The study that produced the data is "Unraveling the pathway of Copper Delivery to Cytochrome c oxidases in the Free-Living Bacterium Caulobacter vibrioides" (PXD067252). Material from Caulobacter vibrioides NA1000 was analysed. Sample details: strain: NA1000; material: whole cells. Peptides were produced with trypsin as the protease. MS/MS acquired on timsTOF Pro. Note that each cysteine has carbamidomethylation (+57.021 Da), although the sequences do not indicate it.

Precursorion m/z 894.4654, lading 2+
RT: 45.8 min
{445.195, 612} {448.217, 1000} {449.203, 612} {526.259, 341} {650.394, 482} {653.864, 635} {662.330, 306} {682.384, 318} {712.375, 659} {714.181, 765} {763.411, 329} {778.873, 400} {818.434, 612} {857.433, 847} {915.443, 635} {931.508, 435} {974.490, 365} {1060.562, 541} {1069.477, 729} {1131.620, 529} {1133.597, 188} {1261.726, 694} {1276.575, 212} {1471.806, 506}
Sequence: DVETVLAELGVTLDEGK (strong, 90%)
Mods: none
Elemental formula: C77H130N18O30
Precursor mass error: -2.1 ppm
Bonds covered: 5 of 16
Taxon: Caulobacter vibrioides
Precursor neutral mass: 1786.916 Da
Residues the ladder does not order: D1-T4, V5-A7, G10-V11, T12-K17
What each peak is: 445.20 b4, 526.26 b5-H2O, 662.33 y6, 818.43 y8, 857.43 b8, 931.51 y9, 1060.56 y10